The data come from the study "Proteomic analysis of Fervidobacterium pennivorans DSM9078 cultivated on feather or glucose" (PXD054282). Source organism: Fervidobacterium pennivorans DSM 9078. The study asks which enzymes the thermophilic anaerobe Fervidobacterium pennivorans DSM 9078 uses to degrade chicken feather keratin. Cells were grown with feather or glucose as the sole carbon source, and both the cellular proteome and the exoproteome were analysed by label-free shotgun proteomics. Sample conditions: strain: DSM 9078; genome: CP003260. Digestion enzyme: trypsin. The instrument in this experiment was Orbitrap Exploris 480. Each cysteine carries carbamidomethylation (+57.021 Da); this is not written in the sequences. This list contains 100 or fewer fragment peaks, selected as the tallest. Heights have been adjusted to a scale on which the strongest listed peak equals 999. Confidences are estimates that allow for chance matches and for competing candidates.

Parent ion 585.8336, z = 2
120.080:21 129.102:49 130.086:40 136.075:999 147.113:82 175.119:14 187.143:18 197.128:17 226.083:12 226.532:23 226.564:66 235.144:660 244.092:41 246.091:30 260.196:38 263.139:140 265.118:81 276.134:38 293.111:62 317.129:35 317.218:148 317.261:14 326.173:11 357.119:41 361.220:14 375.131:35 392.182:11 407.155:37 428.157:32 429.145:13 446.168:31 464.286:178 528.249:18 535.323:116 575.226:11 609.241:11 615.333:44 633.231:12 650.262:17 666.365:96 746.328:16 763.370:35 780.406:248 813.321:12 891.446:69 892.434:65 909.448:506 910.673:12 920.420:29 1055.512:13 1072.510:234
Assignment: LTELVPEELK
Probability: 90%
Modifications: none | Monoisotopic mass: 1169.6544 Da | Error: -1.5 ppm | Share of listed intensity explained: 7% | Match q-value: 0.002 | Order not shown by the fragments: L1-V5, P6-E8
Assigned peaks:
- y1+, 147.113
- y1-H2O+, 129.102
- y5+, 615.333
- y1-NH3+, 130.086
- y2+, 260.196
- a2+, 187.143
- b2-H2O+, 197.128
- b3-H2O+, 326.173